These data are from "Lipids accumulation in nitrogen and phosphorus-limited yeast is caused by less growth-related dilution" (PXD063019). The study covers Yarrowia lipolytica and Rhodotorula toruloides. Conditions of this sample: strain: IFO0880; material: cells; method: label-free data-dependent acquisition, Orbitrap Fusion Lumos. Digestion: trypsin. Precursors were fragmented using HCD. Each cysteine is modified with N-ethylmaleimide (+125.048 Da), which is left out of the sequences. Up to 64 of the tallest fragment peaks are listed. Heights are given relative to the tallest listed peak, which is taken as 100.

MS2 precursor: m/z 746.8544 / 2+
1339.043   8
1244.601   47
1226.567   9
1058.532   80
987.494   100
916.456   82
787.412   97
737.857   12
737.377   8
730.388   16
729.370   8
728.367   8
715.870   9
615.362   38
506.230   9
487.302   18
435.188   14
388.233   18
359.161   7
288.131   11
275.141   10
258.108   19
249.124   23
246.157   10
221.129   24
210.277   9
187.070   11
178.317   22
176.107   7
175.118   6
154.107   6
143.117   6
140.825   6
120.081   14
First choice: FTGEAAEGDGAVAAAR (0.99)
Modifications: none | Chemical formula: C62H97N19O24 | Monoisotopic mass: 1491.6954 Da | Precursor error: -0.8 ppm | Bond coverage: 11 of 15 | Organism: Rhodotorula toruloides | Stretches of unproven order: F1-T2, G3-E4, G10-A11
Identified fragments: y1 +R = 175.118 | y2 +A = 246.157 | y4 +AA = 388.233 | y5 +V = 487.302 | y7 +GA = 615.362 | y8 +D = 730.388 | y9 +G = 787.412 | y10 +E = 916.456 | y11 +A = 987.494 | y12 +A = 1058.532 | y14 +GE = 1244.601 | b2 +FT = 249.124 | b4 +GE = 435.188 | b5 +A = 506.230 | a2 = 221.129 | p-H2O++ = 737.857 | GEA internal = 258.108 | TGEA internal = 359.161 | imm(F) = 120.081